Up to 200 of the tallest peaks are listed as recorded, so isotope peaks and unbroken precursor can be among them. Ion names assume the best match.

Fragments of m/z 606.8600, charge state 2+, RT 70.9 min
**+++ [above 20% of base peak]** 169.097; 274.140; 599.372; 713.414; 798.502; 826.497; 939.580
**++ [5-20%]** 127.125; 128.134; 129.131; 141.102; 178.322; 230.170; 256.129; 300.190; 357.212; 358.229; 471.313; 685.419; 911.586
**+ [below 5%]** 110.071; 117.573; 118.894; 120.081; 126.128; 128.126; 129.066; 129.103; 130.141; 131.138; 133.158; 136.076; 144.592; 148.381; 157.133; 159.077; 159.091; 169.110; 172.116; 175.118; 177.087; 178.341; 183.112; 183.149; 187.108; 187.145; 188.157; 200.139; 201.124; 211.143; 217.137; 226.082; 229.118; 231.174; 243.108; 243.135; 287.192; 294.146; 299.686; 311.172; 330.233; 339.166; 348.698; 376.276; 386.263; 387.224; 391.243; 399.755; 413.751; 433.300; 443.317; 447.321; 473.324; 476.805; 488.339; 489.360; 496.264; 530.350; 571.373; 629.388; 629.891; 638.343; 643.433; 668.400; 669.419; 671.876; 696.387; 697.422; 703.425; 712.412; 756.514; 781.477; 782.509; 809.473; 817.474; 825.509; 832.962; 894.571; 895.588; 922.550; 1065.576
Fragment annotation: y2 177.087; y3 274.140; y4 387.224; b1 287.192; b2 358.229; b3 471.313; b4 599.372; b5 713.414; b6 826.497; b7 939.580; y2-H2O 159.077; y3-H2O 256.129; b5-NH3 696.387; b6-NH3 809.473; b7-NH3 922.550; a2 330.233; a3 443.317; a4 571.373; a5 685.419; a6 798.502; a7 911.586; int(PA-CO) 141.102; int(PA) 169.097; int(IP-CO) 183.149; int(IP) 211.143; int(QN) 243.108; intact tag 230.170; reporter 126.128; reporter 127.125; reporter 128.126; reporter 128.134; reporter 129.131; reporter 130.141; reporter 131.138; intact tag isotope 231.174
Sequence: [TMT6plex]-GALQNIIPAS (prob. 99%)
Mods: a TMT 6/10/11-plex tag on the N-terminus
Molecular formula: C51[13C]4H94N13[15N]O16
Theoretical neutral mass: 1211.7077 Da
Share of listed intensity explained: 84%
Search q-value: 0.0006
From protein: Glyceraldehyde-3-phosphate dehydrogenase (GAPDH, P04406)
Residues: 201-210
Organism: Homo sapiens
Precursor neutral mass: 1211.705 Da
Specificity: one end was not made by the enzyme

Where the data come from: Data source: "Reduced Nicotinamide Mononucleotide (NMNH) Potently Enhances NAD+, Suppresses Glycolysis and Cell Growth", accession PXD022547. Sample: Homo sapiens. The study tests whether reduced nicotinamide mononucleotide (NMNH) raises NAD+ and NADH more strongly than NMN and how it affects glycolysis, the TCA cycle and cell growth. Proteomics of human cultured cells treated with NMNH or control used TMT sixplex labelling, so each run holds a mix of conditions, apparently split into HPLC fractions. Recorded for this sample: material: cultured cells. Enzyme used for proteolysis: trypsin. Recorded with HCD fragmentation (instrument: Orbitrap Fusion Lumos).